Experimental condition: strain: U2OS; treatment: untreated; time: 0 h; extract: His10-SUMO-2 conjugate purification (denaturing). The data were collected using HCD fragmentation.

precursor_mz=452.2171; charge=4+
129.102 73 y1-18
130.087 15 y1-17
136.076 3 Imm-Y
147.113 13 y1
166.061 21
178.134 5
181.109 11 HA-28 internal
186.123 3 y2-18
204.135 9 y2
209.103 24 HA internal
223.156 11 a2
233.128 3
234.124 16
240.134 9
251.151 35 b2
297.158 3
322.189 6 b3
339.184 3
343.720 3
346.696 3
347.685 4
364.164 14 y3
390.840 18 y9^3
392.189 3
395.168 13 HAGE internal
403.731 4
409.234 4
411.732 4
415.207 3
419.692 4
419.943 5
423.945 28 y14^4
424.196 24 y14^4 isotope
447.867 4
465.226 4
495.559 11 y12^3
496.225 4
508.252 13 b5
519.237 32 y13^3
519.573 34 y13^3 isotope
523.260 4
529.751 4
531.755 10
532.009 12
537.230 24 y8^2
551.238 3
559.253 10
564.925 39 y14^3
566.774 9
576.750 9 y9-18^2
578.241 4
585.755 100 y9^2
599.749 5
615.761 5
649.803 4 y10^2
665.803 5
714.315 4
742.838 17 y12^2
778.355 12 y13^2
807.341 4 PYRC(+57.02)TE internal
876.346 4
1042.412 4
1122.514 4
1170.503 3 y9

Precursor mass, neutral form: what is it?
1804.839 Da, where the mass equals 4 times (m/z − 1.00728).

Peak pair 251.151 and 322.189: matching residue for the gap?
A residue mass of 71.037, that of alanine (A), matches the observed gap of 71.038.

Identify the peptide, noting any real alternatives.
IHAGEKPYRC(+57.02)TEC(+57.02)GK, 90%